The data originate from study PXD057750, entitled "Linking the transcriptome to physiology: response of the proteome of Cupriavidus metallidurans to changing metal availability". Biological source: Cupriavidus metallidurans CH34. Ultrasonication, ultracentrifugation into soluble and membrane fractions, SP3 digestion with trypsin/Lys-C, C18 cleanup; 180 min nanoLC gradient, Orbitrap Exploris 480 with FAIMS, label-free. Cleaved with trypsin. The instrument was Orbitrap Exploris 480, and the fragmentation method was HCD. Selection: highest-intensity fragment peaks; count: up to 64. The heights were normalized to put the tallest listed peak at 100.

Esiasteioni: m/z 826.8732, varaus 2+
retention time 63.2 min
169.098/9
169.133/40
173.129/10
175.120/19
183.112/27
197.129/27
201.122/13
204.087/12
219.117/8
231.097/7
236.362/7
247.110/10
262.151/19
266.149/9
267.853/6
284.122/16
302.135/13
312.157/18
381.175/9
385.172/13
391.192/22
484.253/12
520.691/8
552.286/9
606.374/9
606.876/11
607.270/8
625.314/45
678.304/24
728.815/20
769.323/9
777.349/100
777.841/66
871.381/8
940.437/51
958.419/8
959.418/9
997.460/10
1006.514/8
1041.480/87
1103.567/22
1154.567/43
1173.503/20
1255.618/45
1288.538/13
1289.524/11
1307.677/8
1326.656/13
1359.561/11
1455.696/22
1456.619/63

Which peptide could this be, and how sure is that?
VPPADNTSMDGYVMR
Est. probability: 0.99

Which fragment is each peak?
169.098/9 none
169.133/40 a2
173.129/10 none
175.120/19 y1
183.112/27 none
197.129/27 b2
201.122/13 none
204.087/12 none
219.117/8 none
231.097/7 none
236.362/7 none
247.110/10 none
262.151/19 none
266.149/9 int(PPA)
267.853/6 none
284.122/16 int(PAD)
302.135/13 none
312.157/18 none
381.175/9 int(PPAD)
385.172/13 none
391.192/22 none
484.253/12 none
520.691/8 none
552.286/9 none
606.374/9 none
606.876/11 none
607.270/8 none
625.314/45 y5
678.304/24 b7-NH3
728.815/20 y13 2+
769.323/9 none
777.349/100 y14 2+
777.841/66 none
871.381/8 y7
940.437/51 none
958.419/8 y8
959.418/9 y8 isotope
997.460/10 none
1006.514/8 none
1041.480/87 none
1103.567/22 none
1154.567/43 none
1173.503/20 y10
1255.618/45 none
1288.538/13 y11
1289.524/11 none
1307.677/8 none
1326.656/13 none
1359.561/11 y12
1455.696/22 none
1456.619/63 y13